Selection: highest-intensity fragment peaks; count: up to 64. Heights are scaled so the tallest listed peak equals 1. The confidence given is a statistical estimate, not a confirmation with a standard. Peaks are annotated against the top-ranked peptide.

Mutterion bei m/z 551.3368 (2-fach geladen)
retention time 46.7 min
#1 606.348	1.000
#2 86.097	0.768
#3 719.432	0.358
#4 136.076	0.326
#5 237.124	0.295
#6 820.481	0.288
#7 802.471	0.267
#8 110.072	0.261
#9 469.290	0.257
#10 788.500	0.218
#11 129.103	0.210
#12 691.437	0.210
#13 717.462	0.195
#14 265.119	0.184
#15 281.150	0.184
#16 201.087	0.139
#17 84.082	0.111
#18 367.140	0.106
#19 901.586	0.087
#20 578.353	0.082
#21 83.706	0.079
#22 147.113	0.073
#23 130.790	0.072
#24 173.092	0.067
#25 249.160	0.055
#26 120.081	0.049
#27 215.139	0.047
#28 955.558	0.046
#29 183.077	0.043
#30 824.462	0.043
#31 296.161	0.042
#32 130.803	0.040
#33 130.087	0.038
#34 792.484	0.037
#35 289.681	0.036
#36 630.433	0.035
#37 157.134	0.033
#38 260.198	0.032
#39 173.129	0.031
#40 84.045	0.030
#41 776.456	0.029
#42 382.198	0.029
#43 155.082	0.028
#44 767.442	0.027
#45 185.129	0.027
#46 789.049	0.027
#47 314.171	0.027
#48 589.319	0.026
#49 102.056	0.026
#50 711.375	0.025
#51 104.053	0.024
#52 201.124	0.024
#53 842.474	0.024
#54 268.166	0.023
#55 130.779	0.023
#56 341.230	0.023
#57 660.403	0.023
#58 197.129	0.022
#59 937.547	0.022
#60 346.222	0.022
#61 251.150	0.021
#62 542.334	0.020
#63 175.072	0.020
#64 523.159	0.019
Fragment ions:
m/z 84.045: imm E-H2O
m/z 84.082: imm K-NH3
m/z 86.097: imm L/I
m/z 102.056: a1+
m/z 129.103: y1-H2O+
m/z 130.087: y1-NH3+
m/z 147.113: y1+
m/z 173.092: a2+
m/z 183.077: b2-H2O+
m/z 201.087: b2+
m/z 260.198: y2+
m/z 296.161: b3-H2O+
m/z 314.171: b3+
m/z 542.334: precursor-H2O++
m/z 630.433: y5+
m/z 711.375: b7-H2O+
m/z 717.462: y6+
m/z 788.500: y7+
m/z 824.462: b8-H2O+
m/z 842.474: b8+
m/z 901.586: y8+
m/z 937.547: b9-H2O+
m/z 955.558: b9+
Proposed peptide: EALASTRILK
Conf.: secure
Modified residues: none; Molecular formula: C48H88N14O15; Calculated monoisotopic mass: 1100.6554 Da; Bonds covered: 6 of 9; Taxon: Homo sapiens; Residues whose order the peaks leave open: E1-A2, T6-I8
Likely also present: RLAQHITYV (2+), giving y2+ 281.150, b3+ 341.230, y3+ 382.198, b4+ 469.290, b5+ 606.348, b6+ 719.432, b7+ 820.481

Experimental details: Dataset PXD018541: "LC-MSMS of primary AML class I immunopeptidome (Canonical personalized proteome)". The sample material stems from Homo sapiens. Sample conditions: material: leukemic blasts; clinical group: acute myeloid leukemia; extract: MHC class I peptides. The peptides were measured without protease digestion. Recorded on Q Exactive HF.